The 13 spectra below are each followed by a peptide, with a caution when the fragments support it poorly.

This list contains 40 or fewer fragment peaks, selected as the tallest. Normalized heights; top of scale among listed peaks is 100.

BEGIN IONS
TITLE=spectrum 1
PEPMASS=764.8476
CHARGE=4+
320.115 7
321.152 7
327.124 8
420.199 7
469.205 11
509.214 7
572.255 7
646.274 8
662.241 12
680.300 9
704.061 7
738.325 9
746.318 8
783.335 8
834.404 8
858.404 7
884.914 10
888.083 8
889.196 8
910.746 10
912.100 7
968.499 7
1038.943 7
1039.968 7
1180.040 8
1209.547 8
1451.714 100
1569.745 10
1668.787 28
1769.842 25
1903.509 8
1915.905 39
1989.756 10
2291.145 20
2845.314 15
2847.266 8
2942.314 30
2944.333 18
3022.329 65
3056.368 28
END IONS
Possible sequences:
#1 NPDADKGPWC(cam)FTTDPSVRWEYC(cam)NLK - 90%
Mods: carbamidomethylation on C10 and carbamidomethylation on C22
Matched intensity: 44%
Peaks accounted for:
321.152 b(6)^2
327.124 b(3)
680.300 b(7)-H2O
834.404 y(13)^2
884.914 y(14)^2
910.746 y(22)^3
1180.040 y(18)^2
1451.714 y(11)
1915.905 y(15)
2845.314 y(23)
2942.314 y(24)
3056.368 parent

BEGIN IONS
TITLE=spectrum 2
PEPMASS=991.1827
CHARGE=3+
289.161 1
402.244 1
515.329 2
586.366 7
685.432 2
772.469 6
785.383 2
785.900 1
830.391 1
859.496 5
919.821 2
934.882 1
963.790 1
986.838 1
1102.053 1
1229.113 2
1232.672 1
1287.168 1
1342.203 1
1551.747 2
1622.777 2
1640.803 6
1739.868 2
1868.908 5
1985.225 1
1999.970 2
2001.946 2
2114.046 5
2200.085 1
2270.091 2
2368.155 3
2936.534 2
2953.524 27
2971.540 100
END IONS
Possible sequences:
#1 QSPEHNLTHPELSVAVEMLSSVALINR - 90%
Mods: none
Matched intensity: 77%
Peaks accounted for:
289.161 y(2)
402.244 y(3)
515.329 y(4)
586.366 y(5)
685.432 y(6)
772.469 y(7)
785.383 b(14)^2
859.496 y(8)
1229.113 b(23)^2
1232.672 y(11)
1342.203 b(25)^2
1551.747 b(14)-H2O
1622.777 b(15)-H2O
1640.803 b(15)
1739.868 b(16)
1868.908 b(17)
1999.970 b(18)
2200.085 b(20)
2270.091 b(21)-NH3
2368.155 b(22)-H2O
2971.540 parent

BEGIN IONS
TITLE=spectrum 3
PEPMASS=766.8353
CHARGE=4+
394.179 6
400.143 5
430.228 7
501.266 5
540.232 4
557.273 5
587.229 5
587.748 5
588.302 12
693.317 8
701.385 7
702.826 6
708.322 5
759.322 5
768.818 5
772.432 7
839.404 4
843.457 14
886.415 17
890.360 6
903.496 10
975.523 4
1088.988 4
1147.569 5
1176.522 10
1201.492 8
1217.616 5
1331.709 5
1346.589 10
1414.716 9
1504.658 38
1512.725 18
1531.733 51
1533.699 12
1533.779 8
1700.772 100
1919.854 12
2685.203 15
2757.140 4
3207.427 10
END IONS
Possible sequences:
#1 GC(cam)YPC(cam)HLGQAGYPVSAGDQRPDVDEC(cam)R - 60%
Peaks accounted for:
693.317 internal-PC(cam)HLGQ
890.360 y(7)
1088.988 y(20)^2
1201.492 b(11)
1346.589 y(11)
1504.658 y(13)
1700.772 y(15)

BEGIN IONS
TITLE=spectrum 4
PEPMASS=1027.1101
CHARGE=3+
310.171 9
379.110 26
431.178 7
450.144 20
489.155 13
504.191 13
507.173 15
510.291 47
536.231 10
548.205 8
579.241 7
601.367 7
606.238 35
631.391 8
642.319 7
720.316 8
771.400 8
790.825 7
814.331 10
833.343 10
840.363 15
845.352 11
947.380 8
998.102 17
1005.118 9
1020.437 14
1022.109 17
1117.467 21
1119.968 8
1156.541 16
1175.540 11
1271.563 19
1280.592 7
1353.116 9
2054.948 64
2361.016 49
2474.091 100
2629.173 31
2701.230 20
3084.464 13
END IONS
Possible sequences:
#1 SC(cam)MAGVLGAKEGETC(cam)GAEDNDSC(cam)GISLYK - 90%
Mods: carbamidomethylation on C2, carbamidomethylation on C15 and carbamidomethylation on C23
Matched intensity: 54%
Peaks accounted for:
310.171 y(2)
379.110 b(3)
450.144 b(4)
489.155 b(5)-H2O
507.173 b(5)
510.291 y(4)
606.238 b(6)
840.363 b(17)^2
998.102 y(28)^3
1156.541 y(10)
1271.563 y(11)
2361.016 y(22)
2474.091 y(23)
2701.230 y(26)

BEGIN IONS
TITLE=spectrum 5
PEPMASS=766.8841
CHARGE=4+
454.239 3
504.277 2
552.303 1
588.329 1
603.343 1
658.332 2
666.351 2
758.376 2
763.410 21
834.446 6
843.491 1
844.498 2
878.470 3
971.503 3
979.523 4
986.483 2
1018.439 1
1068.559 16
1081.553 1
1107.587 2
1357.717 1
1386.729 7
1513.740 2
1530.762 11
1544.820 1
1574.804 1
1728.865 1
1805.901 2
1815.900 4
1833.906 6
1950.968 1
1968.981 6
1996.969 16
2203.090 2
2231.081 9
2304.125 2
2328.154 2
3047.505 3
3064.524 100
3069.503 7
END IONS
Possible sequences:
#1 RAPEQRPPAGPASAWSSSYPHAPYLGSAR - 90%
Mods: none
Matched intensity: 76%
Peaks accounted for:
454.239 b(4)
666.351 y(6)
763.410 y(7)
834.446 y(8)
971.503 y(9)
1068.559 y(10)
1386.729 b(14)
1728.865 b(17)-H2O
1805.901 a(18)
1815.900 b(18)-H2O
1833.906 b(18)
1996.969 b(19)
2203.090 a(21)
2231.081 b(21)
3064.524 parent

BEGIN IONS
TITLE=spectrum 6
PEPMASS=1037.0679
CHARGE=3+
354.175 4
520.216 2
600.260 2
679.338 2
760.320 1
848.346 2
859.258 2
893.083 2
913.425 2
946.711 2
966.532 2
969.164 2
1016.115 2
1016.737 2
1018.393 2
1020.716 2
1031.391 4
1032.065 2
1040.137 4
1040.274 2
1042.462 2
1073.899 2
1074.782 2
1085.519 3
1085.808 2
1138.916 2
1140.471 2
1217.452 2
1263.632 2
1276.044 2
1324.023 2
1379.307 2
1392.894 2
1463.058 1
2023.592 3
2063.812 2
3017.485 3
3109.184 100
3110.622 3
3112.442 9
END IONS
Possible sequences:
#1 GQC(cam)VNTPGDFEC(cam)KC(cam)DEGYESGFM(ox)M(ox)MK - 15%
#2 GQC(cam)VNTPGDFEC(cam)KC(cam)DEGYESGFM(ox)MM(ox)K - 10%
#3 GQC(cam)VNTPGDFEC(cam)KC(cam)DEGYESGFMM(ox)M(ox)K - 10%
#4 GQC(cam)VNTP(ox)GDFEC(cam)KC(cam)DEGYESGFM(ox)MMK - 5%
Positional isomers that this scan does not fully resolve.
Peaks accounted for, taking the likeliest candidate:
1031.391 parent-NH3^3
1324.023 y(22)-H2O^2
3109.184 parent

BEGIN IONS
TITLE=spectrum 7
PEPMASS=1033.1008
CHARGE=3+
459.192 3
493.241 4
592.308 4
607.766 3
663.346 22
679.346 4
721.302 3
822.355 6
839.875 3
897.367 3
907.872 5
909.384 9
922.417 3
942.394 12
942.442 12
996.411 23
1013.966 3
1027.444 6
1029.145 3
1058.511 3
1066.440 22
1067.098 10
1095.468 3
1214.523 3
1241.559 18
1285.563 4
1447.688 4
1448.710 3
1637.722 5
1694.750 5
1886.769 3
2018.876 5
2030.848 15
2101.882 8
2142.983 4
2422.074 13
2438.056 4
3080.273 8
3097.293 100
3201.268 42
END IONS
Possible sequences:
#1 LSESGFHMVAC(cam)SSTGTC(cam)AFASSTDQSEDK - 90%
Mods: carbamidomethylation on C11 and carbamidomethylation on C17
Matched intensity: 45%
Peaks accounted for:
607.766 y(11)^2
721.302 y(6)
822.355 y(7)
909.384 y(8)
942.394 b(18)^2
996.411 y(9)
1214.523 y(11)
1285.563 y(12)
2030.848 b(19)
2101.882 b(20)
3097.293 parent

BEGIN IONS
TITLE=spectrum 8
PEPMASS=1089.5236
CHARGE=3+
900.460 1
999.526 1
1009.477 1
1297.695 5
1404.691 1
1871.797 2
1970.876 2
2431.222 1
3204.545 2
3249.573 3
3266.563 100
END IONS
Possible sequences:
#1 LESEETM(ox)VLEAHDAQGDVPVTVTVHDFPGK - 60%
Peaks accounted for:
900.460 y(8)
999.526 y(9)
1404.691 y(26)^2
1871.797 b(17)
1970.876 b(18)
2431.222 y(23)
3266.563 parent

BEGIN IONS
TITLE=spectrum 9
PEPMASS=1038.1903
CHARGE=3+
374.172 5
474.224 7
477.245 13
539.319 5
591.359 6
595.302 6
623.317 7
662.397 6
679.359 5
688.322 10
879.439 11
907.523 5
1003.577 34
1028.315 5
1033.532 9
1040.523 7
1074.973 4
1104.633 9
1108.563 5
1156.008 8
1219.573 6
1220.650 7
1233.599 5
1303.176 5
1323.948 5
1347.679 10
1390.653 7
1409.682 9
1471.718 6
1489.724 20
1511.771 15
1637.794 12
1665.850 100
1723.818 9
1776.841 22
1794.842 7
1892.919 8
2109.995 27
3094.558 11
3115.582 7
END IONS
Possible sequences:
#1 HPPVQWAFQETSVESAVDTPFPAGIFVR - 60%
Peaks accounted for:
591.359 y(5)
662.397 y(6)
679.359 internal-PPVQWA
1003.577 y(9)
1104.633 y(10)
1390.653 b(12)-H2O
1489.724 b(13)-H2O
1723.818 b(15)
1776.841 b(16)-H2O
1794.842 b(16)
2109.995 b(19)

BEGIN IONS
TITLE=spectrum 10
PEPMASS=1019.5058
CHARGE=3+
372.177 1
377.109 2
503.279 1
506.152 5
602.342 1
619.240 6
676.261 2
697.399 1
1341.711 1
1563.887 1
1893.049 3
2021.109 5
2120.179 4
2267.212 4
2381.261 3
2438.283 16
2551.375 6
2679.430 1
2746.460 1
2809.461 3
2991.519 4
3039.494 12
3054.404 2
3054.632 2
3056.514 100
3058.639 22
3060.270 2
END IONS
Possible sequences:
#1 SC(cam)EELGNM(ox)VQELSGLHVLVNQLSENLK - 90%
Mods: carbamidomethylation on C2 and oxidation on M8
Matched intensity: 77%
Peaks accounted for:
372.177 internal-EEL
377.109 b(3)
503.279 y(4)
506.152 b(4)
619.240 b(5)
676.261 b(6)
697.399 y(12)^2
1563.887 y(14)
1893.049 y(17)
2021.109 y(18)
2120.179 y(19)
2267.212 y(20)
2381.261 y(21)
2438.283 y(22)
2551.375 y(23)
2809.461 y(25)
3056.514 parent

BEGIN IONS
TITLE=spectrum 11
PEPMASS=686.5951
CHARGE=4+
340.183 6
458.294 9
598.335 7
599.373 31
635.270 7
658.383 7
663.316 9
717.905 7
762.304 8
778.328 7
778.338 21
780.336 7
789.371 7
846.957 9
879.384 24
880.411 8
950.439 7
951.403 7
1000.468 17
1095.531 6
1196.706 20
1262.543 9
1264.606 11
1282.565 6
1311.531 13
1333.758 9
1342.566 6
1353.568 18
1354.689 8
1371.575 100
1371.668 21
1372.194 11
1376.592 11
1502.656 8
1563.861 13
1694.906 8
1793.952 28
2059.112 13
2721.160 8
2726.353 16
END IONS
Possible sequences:
#1 VYREDDTATEETHPVSWKPEIIK - 90%
Mods: none
Matched intensity: 37%
Peaks accounted for:
598.335 internal-PVSWK
599.373 y(5)
658.383 y(11)-H2O^2
663.316 b(5)
717.905 y(12)^2
778.338 b(6)
846.957 y(14)^2
879.384 b(7)
950.439 b(8)
1196.706 y(10)
1333.758 y(11)
1372.194 parent^2
1563.861 y(13)
1793.952 y(15)

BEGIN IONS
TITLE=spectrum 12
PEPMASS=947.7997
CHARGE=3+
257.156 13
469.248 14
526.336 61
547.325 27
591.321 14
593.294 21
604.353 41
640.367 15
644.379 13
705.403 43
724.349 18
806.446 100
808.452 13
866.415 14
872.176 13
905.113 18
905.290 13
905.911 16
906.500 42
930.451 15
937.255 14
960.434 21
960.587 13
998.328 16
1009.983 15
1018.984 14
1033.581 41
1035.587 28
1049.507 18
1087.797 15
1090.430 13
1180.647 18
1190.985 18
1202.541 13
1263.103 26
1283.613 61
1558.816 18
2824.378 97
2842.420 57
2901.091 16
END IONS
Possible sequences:
#1 AQKVVTFC(cam)DYAYNTFQVTTGGMVLK - 90%
Mods: carbamidomethylation on C8
Matched intensity: 44%
Peaks accounted for:
526.336 b(5)
547.325 y(5)
604.353 y(6)
705.403 y(7)
806.446 y(8)
960.434 b(16)-NH3^2
1009.983 b(17)-NH3^2
1033.581 y(10)
1049.507 b(9)
1180.647 y(11)
1283.613 b(11)
1558.816 y(14)

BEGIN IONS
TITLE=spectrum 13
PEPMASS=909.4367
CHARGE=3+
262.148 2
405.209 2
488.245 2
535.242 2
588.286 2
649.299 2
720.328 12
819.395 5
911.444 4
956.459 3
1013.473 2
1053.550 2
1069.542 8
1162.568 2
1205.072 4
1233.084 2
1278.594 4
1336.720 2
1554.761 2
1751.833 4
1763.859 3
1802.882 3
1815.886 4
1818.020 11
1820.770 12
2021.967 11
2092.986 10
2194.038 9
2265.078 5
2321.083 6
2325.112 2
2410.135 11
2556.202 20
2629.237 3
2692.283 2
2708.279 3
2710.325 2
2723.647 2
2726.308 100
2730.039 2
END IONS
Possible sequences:
#1 VAFSGATAC(cam)VAHVDGVDLHVANTGDSR - 99%
Mods: carbamidomethylation on C9
Matched intensity: 70%
Peaks accounted for:
262.148 y(2)
405.209 b(4)
535.242 y(5)
649.299 y(6)
720.328 y(7)
819.395 y(8)
956.459 y(9)
1069.542 y(10)
1205.072 y(24)^2
1233.084 b(25)^2
1278.594 y(25)^2
1554.761 y(15)
2021.967 y(19)
2092.986 y(20)
2194.038 y(21)
2265.078 y(22)
2556.202 y(25)
2726.308 parent

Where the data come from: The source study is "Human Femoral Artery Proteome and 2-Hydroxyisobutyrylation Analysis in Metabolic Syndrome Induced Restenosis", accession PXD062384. Sample source (organism): Homo sapiens. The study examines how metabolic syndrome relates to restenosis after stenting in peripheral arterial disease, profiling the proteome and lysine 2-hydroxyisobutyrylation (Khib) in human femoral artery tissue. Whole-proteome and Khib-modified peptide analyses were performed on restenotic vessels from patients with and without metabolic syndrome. Digestion enzyme: trypsin. Measurements were performed with timsTOF Pro as the instrument. Multiply charged fragments may be listed at their singly charged m/z, since the data were charge-deconvoluted.